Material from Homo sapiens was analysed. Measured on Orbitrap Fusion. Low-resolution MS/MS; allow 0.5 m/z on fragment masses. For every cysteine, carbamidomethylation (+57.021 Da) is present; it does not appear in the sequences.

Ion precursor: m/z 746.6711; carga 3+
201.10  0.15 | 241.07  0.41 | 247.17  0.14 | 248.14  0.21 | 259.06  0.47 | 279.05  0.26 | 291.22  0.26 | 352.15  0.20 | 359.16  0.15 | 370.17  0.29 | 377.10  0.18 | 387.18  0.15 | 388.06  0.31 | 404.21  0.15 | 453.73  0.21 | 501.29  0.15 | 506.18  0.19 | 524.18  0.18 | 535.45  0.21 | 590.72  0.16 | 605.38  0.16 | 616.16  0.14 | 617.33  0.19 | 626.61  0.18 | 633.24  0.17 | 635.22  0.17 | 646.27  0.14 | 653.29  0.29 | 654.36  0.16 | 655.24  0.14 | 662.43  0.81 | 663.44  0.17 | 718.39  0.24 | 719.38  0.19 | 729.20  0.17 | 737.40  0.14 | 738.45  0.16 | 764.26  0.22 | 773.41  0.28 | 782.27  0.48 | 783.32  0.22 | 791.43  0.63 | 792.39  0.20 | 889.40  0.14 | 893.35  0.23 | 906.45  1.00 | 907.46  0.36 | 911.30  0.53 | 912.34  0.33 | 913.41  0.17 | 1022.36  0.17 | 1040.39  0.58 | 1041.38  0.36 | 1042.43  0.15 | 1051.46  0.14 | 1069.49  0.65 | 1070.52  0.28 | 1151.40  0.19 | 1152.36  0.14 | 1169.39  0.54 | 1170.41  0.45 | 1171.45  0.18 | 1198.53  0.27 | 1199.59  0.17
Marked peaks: 248.14 -> b2-H2O, 291.22 -> y2, 377.10 -> b3-H2O, 404.21 -> y3, 453.73 -> y8²⁺, 501.29 -> y4-NH3, 506.18 -> b4-H2O, 524.18 -> b4, 535.45 -> y9²⁺, 605.38 -> y5, 635.22 -> b5-H2O, 653.29 -> b5, 654.36 -> b5+i, 662.43 -> y6, 663.44 -> y6+i, 764.26 -> b6-H2O, 773.41 -> y7-H2O, 782.27 -> b6, 783.32 -> b6+i, 791.43 -> y7, 792.39 -> y7+i, 889.40 -> y8-NH3, 893.35 -> b7-H2O, 906.45 -> y8, 907.46 -> y8+i, 911.30 -> b7, 912.34 -> b7+i, 1022.36 -> b8-H2O, 1040.39 -> b8, 1041.38 -> b8+i, 1051.46 -> y17²⁺, 1069.49 -> y9, 1070.52 -> y9+i, 1151.40 -> b9-H2O, 1152.36 -> b9-H2O+i, 1169.39 -> b9, 1170.41 -> b9+i, 1198.53 -> y10, 1199.59 -> y10+i
Best match: K[+8.0142]EEEEEEEEYDEGSNLK[+8.0142]K[+8.0142], probability 99%
Elemental formula: C73[13C]18H140N16[15N]6O42; Calculated mass: 2236.9921 Da; Error: -0.3 ppm; Matched intensity: 70%; Backbone bonds with an ion: 13 of 17